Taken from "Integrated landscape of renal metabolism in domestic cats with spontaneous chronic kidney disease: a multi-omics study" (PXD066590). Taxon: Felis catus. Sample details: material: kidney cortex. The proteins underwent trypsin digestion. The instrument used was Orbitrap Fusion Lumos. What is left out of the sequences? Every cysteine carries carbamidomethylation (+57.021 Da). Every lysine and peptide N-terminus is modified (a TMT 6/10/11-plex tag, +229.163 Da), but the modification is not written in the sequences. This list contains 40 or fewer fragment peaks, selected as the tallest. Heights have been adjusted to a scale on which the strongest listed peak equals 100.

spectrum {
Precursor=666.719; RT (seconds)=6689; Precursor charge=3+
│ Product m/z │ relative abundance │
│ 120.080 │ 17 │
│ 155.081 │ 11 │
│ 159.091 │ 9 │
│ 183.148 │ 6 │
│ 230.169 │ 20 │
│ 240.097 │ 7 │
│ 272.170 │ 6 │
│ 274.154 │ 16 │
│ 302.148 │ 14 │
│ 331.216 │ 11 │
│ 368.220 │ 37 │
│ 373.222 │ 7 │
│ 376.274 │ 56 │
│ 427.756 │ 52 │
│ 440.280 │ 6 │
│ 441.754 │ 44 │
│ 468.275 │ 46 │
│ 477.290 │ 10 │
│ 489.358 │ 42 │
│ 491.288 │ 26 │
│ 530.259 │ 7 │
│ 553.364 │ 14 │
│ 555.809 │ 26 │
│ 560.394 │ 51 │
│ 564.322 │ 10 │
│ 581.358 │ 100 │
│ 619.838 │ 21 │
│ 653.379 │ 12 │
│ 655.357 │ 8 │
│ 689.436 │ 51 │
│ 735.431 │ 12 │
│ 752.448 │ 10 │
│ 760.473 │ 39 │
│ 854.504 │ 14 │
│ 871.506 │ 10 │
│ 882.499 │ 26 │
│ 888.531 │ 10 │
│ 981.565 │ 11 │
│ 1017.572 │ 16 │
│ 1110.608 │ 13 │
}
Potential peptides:
  THLPGFVEQAEALK (confidence 99%)
Molecular formula: C86[13C]8H150N20[15N]2O25; Share of listed intensity explained: 84%; Taxon: Felis catus; Residues whose order the peaks leave open: P4-G5
Assigned peaks:
ion	m/z
immonium F	120.080
PG internal	155.081
intact tag	230.169
PGF internal	302.148
b1	331.216
b5²⁺	368.220
y1	376.274
a2	440.280
b6²⁺	441.754
b2	468.275
y2	489.358
b7²⁺	491.288
PGFVE internal	530.259
a3	553.364
b8²⁺	555.809
y3	560.394
b3	581.358
b9²⁺	619.838
b10²⁺	655.357
y4	689.436
b5	735.431
y5	760.473
a6	854.504
y6-NH3	871.506
b6	882.499
y6	888.531
b7	981.565
y7	1017.572
b8	1110.608